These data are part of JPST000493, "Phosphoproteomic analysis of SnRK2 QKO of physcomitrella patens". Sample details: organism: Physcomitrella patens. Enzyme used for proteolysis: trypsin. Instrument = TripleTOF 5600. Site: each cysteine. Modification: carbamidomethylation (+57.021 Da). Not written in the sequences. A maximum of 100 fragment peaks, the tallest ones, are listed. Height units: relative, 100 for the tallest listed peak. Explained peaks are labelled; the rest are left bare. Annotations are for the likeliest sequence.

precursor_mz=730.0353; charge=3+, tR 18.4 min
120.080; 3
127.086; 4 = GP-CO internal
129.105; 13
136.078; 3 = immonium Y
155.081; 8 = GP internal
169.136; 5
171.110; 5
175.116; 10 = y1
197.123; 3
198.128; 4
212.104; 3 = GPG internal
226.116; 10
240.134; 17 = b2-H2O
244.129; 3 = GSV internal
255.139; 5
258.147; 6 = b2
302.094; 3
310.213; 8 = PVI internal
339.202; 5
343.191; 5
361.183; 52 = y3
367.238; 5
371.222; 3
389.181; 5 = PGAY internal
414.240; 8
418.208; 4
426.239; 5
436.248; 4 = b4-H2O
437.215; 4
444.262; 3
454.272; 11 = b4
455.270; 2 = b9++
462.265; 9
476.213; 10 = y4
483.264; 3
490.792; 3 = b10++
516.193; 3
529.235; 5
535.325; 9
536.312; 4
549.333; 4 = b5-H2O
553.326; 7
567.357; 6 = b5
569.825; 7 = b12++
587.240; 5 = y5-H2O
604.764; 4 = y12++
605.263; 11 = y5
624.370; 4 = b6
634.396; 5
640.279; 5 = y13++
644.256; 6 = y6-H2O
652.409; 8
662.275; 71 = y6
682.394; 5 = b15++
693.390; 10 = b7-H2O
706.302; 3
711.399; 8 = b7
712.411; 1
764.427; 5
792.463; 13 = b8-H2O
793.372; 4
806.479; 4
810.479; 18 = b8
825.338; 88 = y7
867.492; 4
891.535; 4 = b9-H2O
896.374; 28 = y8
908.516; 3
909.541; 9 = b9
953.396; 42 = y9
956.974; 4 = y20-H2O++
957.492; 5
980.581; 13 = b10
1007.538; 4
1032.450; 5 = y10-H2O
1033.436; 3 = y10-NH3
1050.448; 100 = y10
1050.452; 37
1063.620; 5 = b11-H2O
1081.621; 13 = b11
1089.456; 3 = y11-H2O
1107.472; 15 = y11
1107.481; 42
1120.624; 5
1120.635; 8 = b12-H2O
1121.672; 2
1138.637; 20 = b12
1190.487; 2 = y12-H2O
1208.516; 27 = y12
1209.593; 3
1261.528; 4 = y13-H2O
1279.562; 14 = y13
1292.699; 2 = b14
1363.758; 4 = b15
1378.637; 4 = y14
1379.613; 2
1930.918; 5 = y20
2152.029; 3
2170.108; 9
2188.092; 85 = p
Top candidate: EKPVIGSVVATGPGAYGEDGER
How sure: 99%
PTMs: none | Chemical formula: C94H150N26O34 | Matched intensity: 75% | Backbone bonds with an ion: 18 of 21 | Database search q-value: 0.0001 | Stretches of unproven order: E1-K2, P3-V4, G20-E21